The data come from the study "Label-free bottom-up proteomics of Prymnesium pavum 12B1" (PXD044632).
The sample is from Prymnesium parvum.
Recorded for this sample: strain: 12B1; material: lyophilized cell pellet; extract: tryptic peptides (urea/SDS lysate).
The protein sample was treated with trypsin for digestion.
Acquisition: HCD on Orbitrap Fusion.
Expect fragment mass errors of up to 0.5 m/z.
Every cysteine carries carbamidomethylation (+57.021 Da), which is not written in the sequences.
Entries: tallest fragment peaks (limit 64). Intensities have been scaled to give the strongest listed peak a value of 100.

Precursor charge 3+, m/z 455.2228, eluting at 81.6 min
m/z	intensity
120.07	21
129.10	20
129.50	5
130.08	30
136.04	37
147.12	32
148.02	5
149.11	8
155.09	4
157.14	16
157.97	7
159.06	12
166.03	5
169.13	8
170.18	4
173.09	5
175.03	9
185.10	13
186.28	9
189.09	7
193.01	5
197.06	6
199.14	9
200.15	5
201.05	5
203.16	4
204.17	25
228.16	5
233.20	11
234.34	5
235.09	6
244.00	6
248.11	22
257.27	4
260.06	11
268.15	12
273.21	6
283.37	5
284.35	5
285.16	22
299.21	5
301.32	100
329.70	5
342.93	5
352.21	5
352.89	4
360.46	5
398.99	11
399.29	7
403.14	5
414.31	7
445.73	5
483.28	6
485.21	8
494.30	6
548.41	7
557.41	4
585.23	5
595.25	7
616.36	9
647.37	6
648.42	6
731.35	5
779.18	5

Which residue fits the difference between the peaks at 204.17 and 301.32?
The distance between the peaks is 97.15, which fits the residue mass of proline (P), 97.05.

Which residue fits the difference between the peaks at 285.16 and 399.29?
For a gap of 114.13, the match is asparagine (N), with residue mass 114.04.

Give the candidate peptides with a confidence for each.
FHNWYMALPGK
Chance of being right: 99%

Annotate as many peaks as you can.
ion	m/z
y3	301.32
Y immonium	136.04
y1	147.12
y1-NH3	130.08
y2	204.17
b2	285.16
F immonium	120.07
y1-H2O	129.10
W immonium	159.06
b2-NH3	268.15
y6	616.36
b3	399.29
y4	414.31
y8^2	483.28
b4	585.23